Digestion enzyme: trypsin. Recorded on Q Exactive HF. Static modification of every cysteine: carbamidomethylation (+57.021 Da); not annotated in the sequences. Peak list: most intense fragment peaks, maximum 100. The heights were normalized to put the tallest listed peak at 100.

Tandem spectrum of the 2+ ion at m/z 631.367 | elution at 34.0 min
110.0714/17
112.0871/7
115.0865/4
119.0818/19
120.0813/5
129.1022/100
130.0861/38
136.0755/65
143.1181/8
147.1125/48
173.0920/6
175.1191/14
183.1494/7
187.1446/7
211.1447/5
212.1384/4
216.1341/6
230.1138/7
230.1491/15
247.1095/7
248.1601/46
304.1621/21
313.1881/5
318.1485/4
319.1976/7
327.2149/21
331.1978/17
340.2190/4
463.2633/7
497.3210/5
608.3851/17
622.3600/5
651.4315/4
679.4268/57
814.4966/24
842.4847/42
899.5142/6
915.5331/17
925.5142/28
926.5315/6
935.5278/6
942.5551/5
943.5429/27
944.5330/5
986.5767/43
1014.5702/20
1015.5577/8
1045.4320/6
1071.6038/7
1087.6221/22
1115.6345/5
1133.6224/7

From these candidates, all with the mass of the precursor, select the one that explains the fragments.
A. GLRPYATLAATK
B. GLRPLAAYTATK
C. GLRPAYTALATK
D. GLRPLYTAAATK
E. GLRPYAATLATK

Answer: B
Match counts for b and y ions: 8 for A, 12 for B, 8 for C, 8 for D and 8 for E.

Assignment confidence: firm
Peak identities: 147.11: y1, 248.16: y2, 319.20: y3, 935.53: y9, 327.21: b3, 608.39: b6, 679.43: b7, 340.22: b7++, 842.48: b8, 943.54: b9, 1014.57: b10, 1115.63: b11, 129.10: y1-H2O, 130.09: y1-NH3, 230.15: y2-H2O, 925.51: b9-H2O, 463.26: b9-H2O++, 143.12: a2, 651.43: a7, 814.50: a8, 986.58: a10, 1087.62: a11, 622.36: precursor-H2O++, 173.09: int. TA, 183.15: int. PL-CO, 211.14: int. PL, 112.09: imm(R-NH3), 136.08: imm(Y)